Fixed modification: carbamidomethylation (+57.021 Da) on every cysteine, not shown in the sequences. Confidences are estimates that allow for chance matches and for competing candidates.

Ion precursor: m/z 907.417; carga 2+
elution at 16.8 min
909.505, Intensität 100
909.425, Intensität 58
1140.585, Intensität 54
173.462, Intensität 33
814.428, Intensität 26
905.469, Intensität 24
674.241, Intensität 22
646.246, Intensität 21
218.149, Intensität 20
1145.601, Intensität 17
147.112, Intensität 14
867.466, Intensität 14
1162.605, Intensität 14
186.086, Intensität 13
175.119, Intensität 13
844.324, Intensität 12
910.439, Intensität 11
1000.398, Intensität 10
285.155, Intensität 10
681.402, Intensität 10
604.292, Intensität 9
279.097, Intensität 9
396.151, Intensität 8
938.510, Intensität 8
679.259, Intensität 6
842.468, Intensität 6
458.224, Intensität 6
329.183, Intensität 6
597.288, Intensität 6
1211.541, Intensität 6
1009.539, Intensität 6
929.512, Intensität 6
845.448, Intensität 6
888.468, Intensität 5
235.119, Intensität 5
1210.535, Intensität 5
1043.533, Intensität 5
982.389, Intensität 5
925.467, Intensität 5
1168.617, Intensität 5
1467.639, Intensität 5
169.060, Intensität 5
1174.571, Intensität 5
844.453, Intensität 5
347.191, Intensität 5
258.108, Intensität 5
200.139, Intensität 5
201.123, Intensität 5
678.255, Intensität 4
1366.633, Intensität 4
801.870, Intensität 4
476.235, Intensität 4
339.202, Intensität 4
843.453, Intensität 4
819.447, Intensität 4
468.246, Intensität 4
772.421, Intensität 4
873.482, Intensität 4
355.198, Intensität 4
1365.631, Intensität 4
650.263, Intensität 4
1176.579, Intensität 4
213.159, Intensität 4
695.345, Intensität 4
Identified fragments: y1 at 147.112, y2 at 218.149, y3 at 347.191, y4 at 476.235, y5 at 604.292, y7 at 814.428, y9 at 1043.533, y10 at 1140.585, b2 at 279.097, b5 at 674.241, b8 at 1000.398, b10 at 1210.535, b12 at 1467.639, y2-H2O at 200.139, y2-NH3 at 201.123, y3-H2O at 329.183, y4-H2O at 458.224, y8-NH3 at 925.467, b8-H2O at 982.389, a5 at 646.246, int. QPI at 339.202, int. EEH at 396.151, int. PIQE at 468.246, int. PIQEE at 597.288, b10 iso1 at 1211.541
Possible sequences:
1. YDEEHPTQPIQEEAK, probability 99%
Modifications: none | Intensity explained: 37% | Cleavages seen: 9 of 14 | Observed mass: 1812.819 Da

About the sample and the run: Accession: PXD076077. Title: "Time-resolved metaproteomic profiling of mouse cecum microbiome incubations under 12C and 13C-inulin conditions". The proteins had been digested by trypsin. Instrument and fragmentation method: Orbitrap Fusion, HCD.